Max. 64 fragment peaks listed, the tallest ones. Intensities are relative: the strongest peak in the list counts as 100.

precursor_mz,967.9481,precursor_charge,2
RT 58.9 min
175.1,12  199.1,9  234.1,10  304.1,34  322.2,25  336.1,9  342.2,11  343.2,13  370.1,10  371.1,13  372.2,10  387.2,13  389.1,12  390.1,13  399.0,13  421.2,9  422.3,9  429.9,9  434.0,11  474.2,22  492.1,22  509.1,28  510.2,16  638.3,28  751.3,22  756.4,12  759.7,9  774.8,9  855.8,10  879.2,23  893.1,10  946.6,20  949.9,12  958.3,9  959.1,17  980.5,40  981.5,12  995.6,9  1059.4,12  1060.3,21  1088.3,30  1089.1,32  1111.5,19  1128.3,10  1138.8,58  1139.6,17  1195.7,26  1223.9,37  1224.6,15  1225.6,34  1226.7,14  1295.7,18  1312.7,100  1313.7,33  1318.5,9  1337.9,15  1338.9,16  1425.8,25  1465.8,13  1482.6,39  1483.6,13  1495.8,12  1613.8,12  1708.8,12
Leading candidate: SSFMGISNMTQLESSTSK, probability 0.99
Mods: none
Calculated mass: 1933.8761 Da
Error: +2.9 ppm
Matched intensity: 48%
Backbone bonds with an ion: 14 of 17
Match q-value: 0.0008
Source protein: Titin (TTN, Q8WZ42)
Specificity: one end was not made by the enzyme
Peak labels: b2 (175.1), y2 (234.1), b3-H2O (304.1), b3 (322.2), y4 (422.3), b5-H2O (492.1), y5 (509.1), y6 (638.3), y7 (751.3), y8 (879.2), p-H2O++ (959.1), y9 (980.5), y9 M+1 (981.5), y10 (1111.5), y11 (1225.6), y11 M+1 (1226.7), y12 (1312.7), y12 M+1 (1313.7), y13 (1425.8), y14 (1482.6), y14 M+1 (1483.6), b14-H2O (1495.8), y15 (1613.8)

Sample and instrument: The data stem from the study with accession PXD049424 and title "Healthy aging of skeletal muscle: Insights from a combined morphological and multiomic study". The biological material was derived from Homo sapiens. Sample details: material: skeletal muscle biopsy; clinical group: healthy (no neuromuscular disorder); extract: whole tissue protein lysate, tryptic digest. Cleaved with trypsin. Instrument and fragmentation method: Orbitrap Fusion Lumos, HCD. Fragments were measured at unit resolution, so match them within 0.5 m/z.